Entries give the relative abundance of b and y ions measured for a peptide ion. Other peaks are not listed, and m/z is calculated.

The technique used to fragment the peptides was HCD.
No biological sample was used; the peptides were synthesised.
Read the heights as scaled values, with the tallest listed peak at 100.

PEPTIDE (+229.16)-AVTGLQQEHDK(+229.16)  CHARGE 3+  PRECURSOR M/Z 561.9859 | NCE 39
301.207 = 15 <b1+>
314.684 = 41 <y3++>
376.276 = 91 <y1+>
379.206 = 3 <y4++>
400.276 = 15 <b2+>
491.303 = 65 <y2+>
501.323 = 13 <b3+>
558.345 = 100 <b4+>
597.327 = 4 <b9++>
628.362 = 41 <y3+>
642.841 = 4 <y9++>
671.429 = 45 <b5+>
692.375 = 5 <y10++>
757.404 = 23 <y4+>
799.488 = 23 <b6+>
885.463 = 8 <y5+>
927.546 = 7 <b7+>
1056.589 = 4 <b8+>

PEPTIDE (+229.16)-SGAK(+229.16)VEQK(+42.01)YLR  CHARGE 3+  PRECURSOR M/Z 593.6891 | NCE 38
175.119 = 93 <y1+>
288.203 = 12 <y2+>
317.202 = 18 <b1+>
374.224 = 10 <b2+>
401.763 = 23 <b4++>
445.261 = 11 <b3+>
451.297 = 16 <b5++>
515.818 = 58 <b6++>
579.848 = 61 <b7++>
621.372 = 11 <y4+>
664.901 = 100 <b8++>
667.903 = 7 <y8++>
703.422 = 7 <y9++>
731.933 = 20 <y10++>
746.432 = 47 <b9++>
749.430 = 28 <y5+>
802.974 = 38 <b10++>
878.473 = 14 <y6+>
977.541 = 11 <y7+>

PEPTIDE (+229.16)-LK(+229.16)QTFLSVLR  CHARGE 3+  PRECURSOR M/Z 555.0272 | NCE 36
175.119 = 80 <y1+>
343.254 = 10 <b1+>
350.760 = 20 <b2++>
414.789 = 20 <b3++>
465.313 = 30 <b4++>
474.303 = 10 <y4+>
538.847 = 40 <b5++>
587.388 = 10 <y5+>
595.389 = 40 <b6++>
638.905 = 100 <b7++>
660.914 = 30 <y9++>
688.439 = 40 <b8++>
734.456 = 20 <y6+>
744.981 = 30 <b9++>
835.504 = 20 <y7+>
963.562 = 10 <y8+>

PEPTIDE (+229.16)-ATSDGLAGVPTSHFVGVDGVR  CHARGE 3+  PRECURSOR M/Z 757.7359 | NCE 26
175.119 = 11 <y1+>
331.209 = 17 <y3+>
402.255 = 8 <b2+>
446.236 = 2 <y4+>
493.264 = 6 <y9++>
536.780 = 7 <y10++>
602.326 = 10 <y6+>
604.314 = 7 <b4+>
635.831 = 100 <y12++>
661.335 = 7 <b5+>
685.365 = 16 <y13++>
701.394 = 11 <y7+>
712.373 = 12 <b13++>
713.875 = 4 <y14++>
749.394 = 20 <y15++>
774.419 = 11 <b6+>
785.907 = 12 <b14++>
834.447 = 6 <y17++>
835.441 = 11 <b15++>
848.462 = 12 <y8+>
902.478 = 40 <b8+>
913.486 = 4 <b17++>
970.999 = 36 <b18++>
985.521 = 8 <y9+>
1001.547 = 39 <b9+>
1072.553 = 3 <y10+>
1270.654 = 33 <y12+>

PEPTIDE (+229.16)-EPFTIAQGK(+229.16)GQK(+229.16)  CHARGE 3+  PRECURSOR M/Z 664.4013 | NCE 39
359.213 = 100 <b1+>
376.276 = 17 <y1+>
456.266 = 6 <b2+>
459.810 = 4 <y4++>
488.321 = 12 <y5++>
504.334 = 4 <y2+>
552.351 = 8 <y6++>
561.356 = 19 <y3+>
587.869 = 15 <y7++>
603.334 = 7 <b3+>
644.411 = 8 <y8++>
694.935 = 11 <y9++>
704.382 = 13 <b4+>
715.924 = 3 <b9++>
744.435 = 2 <b10++>
768.469 = 4 <y10++>
816.995 = 41 <y11++>
888.503 = 5 <b6+>
975.635 = 7 <y5+>
1016.561 = 3 <b7+>
1103.694 = 3 <y6+>
1174.731 = 6 <y7+>
1287.815 = 1 <y8+>

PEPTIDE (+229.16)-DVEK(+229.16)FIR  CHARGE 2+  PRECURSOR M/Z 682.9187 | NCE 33
175.119 = 65 <y1+>
288.203 = 7 <y2+>
345.197 = 33 <b1+>
396.768 = 16 <y4++>
435.271 = 7 <y3+>
444.266 = 7 <b2+>
461.290 = 2 <y5++>
465.787 = 7 <b4++>
510.824 = 100 <y6++>
539.321 = 14 <b5++>
573.308 = 21 <b3+>
595.863 = 20 <b6++>
792.529 = 14 <y4+>
930.566 = 6 <b4+>
1020.640 = 13 <y6+>
1077.635 = 8 <b5+>
1190.719 = 15 <b6+>

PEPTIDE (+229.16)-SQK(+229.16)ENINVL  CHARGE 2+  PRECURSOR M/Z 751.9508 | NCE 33
231.170 = 1 <y2+>
317.202 = 2 <b1+>
445.261 = 1 <b2+>
466.284 = 7 <b4++>
523.306 = 24 <b5++>
579.848 = 23 <b6++>
636.869 = 100 <b7++>
686.403 = 43 <b8++>
1045.604 = 3 <b5+>
1058.641 = 1 <y7+>
1158.688 = 2 <b6+>
1186.699 = 1 <y8+>

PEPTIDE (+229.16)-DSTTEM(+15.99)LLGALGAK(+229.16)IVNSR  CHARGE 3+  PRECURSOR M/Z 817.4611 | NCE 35
175.119 = 52 <y1+>
262.151 = 19 <y2+>
345.197 = 100 <b1+>
376.194 = 30 <y3+>
432.229 = 29 <b2+>
473.306 = 14 <y6++>
475.262 = 31 <y4+>
508.824 = 18 <y7++>
533.277 = 35 <b3+>
537.335 = 50 <y8++>
588.346 = 27 <y5+>
593.877 = 54 <y9++>
629.396 = 33 <y10++>
634.325 = 44 <b4+>
657.906 = 63 <y11++>
714.448 = 46 <y12++>
763.367 = 99 <b5+>
770.990 = 30 <y13++>
844.508 = 10 <y14++>
909.029 = 5 <y15++>
910.403 = 56 <b6+>
932.018 = 7 <b14++>
945.604 = 14 <y6+>
988.561 = 7 <b15++>
1016.641 = 13 <y7+>
1023.487 = 27 <b7+>
1053.593 = 12 <y18++>
1073.663 = 81 <y8+>
1136.571 = 6 <b8+>
1138.632 = 10 <b18++>
1186.747 = 33 <y9+>
1193.592 = 5 <b9+>
1257.784 = 15 <y10+>
1264.629 = 7 <b10+>
1314.806 = 69 <y11+>
1427.890 = 18 <y12+>

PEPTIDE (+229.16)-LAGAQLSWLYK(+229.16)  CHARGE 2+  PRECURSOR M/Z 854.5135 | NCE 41
343.254 = 87 <b1+>
376.276 = 100 <y1+>
414.291 = 46 <b2+>
471.313 = 47 <b3+>
519.813 = 5 <y6++>
539.339 = 64 <y2+>
542.350 = 51 <b4+>
652.423 = 32 <y3+>
670.409 = 82 <b5+>
683.390 = 2 <y10++>
783.493 = 34 <b6+>
838.502 = 19 <y4+>
870.525 = 48 <b7+>
925.534 = 24 <y5+>
1038.619 = 20 <y6+>
1056.604 = 9 <b8+>
1166.677 = 3 <y7+>
1169.688 = 8 <b9+>
1237.714 = 3 <y8+>
1294.736 = 3 <y9+>
1365.773 = 5 <y10+>

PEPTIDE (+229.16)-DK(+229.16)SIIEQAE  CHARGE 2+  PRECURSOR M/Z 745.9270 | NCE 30
148.060 = 9 <y1+>
219.098 = 8 <y2+>
345.197 = 15 <b1+>
347.156 = 4 <y3+>
451.789 = 43 <b4++>
476.199 = 1 <y4+>
508.331 = 37 <b5++>
572.853 = 74 <b6++>
636.882 = 100 <b7++>
672.400 = 46 <b8++>
702.455 = 2 <b2+>
789.487 = 5 <b3+>
902.571 = 9 <b4+>
1015.655 = 8 <b5+>
1144.698 = 11 <b6+>
1146.657 = 5 <y8+>
1272.756 = 2 <b7+>

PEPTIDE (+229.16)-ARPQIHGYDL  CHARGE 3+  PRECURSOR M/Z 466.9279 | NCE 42
132.102 = 48 <y1+>
229.158 = 6 <b2++>
247.129 = 20 <y2+>
277.684 = 6 <b3++>
301.207 = 8 <b1+>
341.714 = 77 <b4++>
398.256 = 78 <b5++>
457.308 = 9 <b2+>
466.785 = 89 <b6++>
495.296 = 100 <b7++>
554.361 = 9 <b3+>
576.827 = 5 <b8++>
634.341 = 9 <b9++>
682.420 = 18 <b4+>
795.504 = 15 <b5+>
989.584 = 1 <b7+>

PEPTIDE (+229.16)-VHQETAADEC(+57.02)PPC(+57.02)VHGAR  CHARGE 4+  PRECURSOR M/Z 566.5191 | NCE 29
175.119 = 4 <y1+>
220.622 = 5 <y4++>
233.652 = 3 <b2++>
246.156 = 1 <y2+>
270.156 = 1 <y5++>
297.682 = 25 <b3++>
303.178 = 13 <y3+>
329.239 = 9 <b1+>
350.171 = 2 <y6++>
362.203 = 41 <b4++>
398.698 = 15 <y7++>
412.727 = 29 <b5++>
440.236 = 21 <y4+>
447.224 = 100 <y8++>
448.245 = 28 <b6++>
466.298 = 38 <b2+>
483.764 = 16 <b7++>
527.240 = 12 <y9++>
539.305 = 11 <y5+>
541.277 = 55 <b8++>
594.356 = 7 <b3+>
605.799 = 36 <b9++>
649.274 = 9 <y11++>
684.793 = 13 <y12++>
685.814 = 18 <b10++>
699.336 = 14 <y6+>
720.311 = 8 <y13++>
723.399 = 8 <b4+>
770.835 = 8 <y14++>
796.388 = 56 <y7+>
824.446 = 4 <b5+>
835.357 = 3 <y15++>
893.441 = 67 <y8+>
966.521 = 5 <b7+>
1053.472 = 7 <y9+>
1081.548 = 3 <b8+>
1182.514 = 2 <y10+>
1210.590 = 5 <b9+>
1297.541 = 2 <y11+>
1368.578 = 1 <y12+>
1370.621 = 2 <b10+>

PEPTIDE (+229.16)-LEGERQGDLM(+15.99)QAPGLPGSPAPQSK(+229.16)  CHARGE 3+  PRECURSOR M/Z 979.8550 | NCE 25
344.713 = 6 <y4++>
428.758 = 6 <y6++>
472.297 = 6 <b2+>
549.311 = 39 <y9++>
557.788 = 28 <b8++>
605.853 = 3 <y10++>
658.361 = 3 <b4+>
682.890 = 36 <y12++>
688.419 = 19 <y4+>
718.409 = 6 <y13++>
751.877 = 8 <b11++>
787.396 = 56 <b12++>
856.509 = 22 <y6+>
864.433 = 8 <b14++>
920.975 = 100 <b15++>
943.541 = 6 <y7+>
969.501 = 3 <b16++>
998.012 = 6 <b17++>
1000.562 = 3 <y8+>
1041.528 = 25 <b18++>
1097.615 = 69 <y9+>
1114.569 = 3 <b8+>
1125.573 = 14 <b20++>
1140.602 = 3 <y20++>
1233.634 = 6 <y22++>
1298.155 = 3 <y23++>
1364.774 = 22 <y12+>
1573.784 = 11 <b12+>
1823.989 = 3 <y16+>
1840.943 = 6 <b15+>

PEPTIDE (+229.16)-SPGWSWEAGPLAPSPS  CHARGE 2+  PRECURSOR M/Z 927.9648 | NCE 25
203.103 = 100 <y2+>
290.135 = 9 <y3+>
317.202 = 6 <b1+>
387.187 = 91 <y4+>
458.225 = 23 <y5+>
657.356 = 6 <b4+>
668.361 = 10 <y7+>
725.383 = 9 <y8+>
744.388 = 6 <b5+>
796.420 = 4 <y9+>
930.467 = 6 <b6+>
1059.510 = 13 <b7+>
1130.547 = 18 <b8+>
1187.568 = 25 <b9+>
1397.705 = 11 <b11+>
1468.742 = 45 <b12+>
1652.827 = 3 <b14+>